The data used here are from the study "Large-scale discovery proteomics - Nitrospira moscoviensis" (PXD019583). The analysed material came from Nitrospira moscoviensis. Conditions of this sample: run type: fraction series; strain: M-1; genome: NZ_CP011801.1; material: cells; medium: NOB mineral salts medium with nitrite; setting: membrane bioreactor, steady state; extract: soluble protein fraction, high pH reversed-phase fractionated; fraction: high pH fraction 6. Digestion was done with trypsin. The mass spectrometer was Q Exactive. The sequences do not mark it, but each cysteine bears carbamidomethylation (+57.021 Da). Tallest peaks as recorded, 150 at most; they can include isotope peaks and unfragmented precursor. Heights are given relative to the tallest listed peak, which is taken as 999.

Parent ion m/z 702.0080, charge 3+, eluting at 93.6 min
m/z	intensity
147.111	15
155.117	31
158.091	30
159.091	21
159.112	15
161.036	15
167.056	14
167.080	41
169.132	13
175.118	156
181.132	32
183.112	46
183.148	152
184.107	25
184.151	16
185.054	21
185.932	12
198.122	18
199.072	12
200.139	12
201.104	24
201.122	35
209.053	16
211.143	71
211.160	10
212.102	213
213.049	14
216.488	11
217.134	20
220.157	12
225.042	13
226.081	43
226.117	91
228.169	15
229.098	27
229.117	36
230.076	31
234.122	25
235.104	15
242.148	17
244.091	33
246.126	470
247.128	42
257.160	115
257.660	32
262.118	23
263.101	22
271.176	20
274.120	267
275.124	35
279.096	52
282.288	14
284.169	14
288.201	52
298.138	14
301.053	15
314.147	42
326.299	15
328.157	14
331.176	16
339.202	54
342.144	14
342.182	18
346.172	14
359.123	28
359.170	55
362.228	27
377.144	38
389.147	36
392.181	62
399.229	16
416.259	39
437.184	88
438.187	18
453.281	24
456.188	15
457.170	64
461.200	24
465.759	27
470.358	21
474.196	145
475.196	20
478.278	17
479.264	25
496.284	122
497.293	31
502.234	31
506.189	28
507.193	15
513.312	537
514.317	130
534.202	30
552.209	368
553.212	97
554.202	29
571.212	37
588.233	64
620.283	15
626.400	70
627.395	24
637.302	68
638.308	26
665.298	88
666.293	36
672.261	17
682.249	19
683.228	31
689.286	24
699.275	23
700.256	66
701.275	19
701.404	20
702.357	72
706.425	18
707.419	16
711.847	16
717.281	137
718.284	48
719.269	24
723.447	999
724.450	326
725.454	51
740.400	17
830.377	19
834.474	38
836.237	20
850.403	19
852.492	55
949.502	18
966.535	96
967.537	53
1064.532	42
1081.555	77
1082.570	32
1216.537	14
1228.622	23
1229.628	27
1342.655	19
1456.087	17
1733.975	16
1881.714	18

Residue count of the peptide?
Length: 17 residues.

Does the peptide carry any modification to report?
No modification to report.

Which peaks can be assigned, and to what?
175.118 y1; 288.201 y2; 416.259 y3; 513.312 y4; 257.160 y4++; 626.400 y5; 723.447 y6; 362.228 y6++; 852.492 y7; 966.535 y8; 1081.555 y9; 1228.622 y10; 1342.655 y11; 274.120 b2; 437.184 b3; 552.209 b4; 665.298 b5; 158.091 y1-NH3; 271.176 y2-NH3; 399.229 y3-NH3; 496.284 y4-NH3; 706.425 y6-NH3; 834.474 y7-H2O; 949.502 y8-NH3; 1064.532 y9-NH3; 711.847 y12-NH3++; 534.202 b4-H2O; 246.126 a2; 637.302 a5; 183.148 int. IP-CO; 184.107 int. PN-CO; 198.122 int. PQ-CO; 201.122 int. DI-CO; 211.143 int. IP; 212.102 int. PN; 226.081 int. NE-H2O; 226.117 int. PQ; 229.117 int. DI; 230.076 int. DN; 234.122 int. NF-CO; 235.104 int. FD-CO; 242.148 int. QI; 244.091 int. NE; 262.118 int. NF; 263.101 int. FD; 279.096 int. YD; 339.202 int. LPQ; 359.170 int. PNF; 377.144 int. NFD; 392.181 int. LYD; 474.196 int. PNFD; 506.189 int. FDNE; 717.281 int. PNFDNE; 184.151 int. IP-CO iso1; 247.128 a2 iso1; 257.660 y4++ iso1; 275.124 b2 iso1; 438.187 b3 iso1; 475.196 int. PNFD iso1; 507.193 int. FDNE iso1; 514.317 y4 iso1; 553.212 b4 iso1; 638.308 a5 iso1; 718.284 int. PNFDNE iso1; 724.450 y6 iso1; 725.454 y6 iso2; 967.537 y8 iso1; 1229.628 y10 iso1

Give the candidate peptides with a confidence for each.
CLYDIPNFDNEPLPQIR [0.99]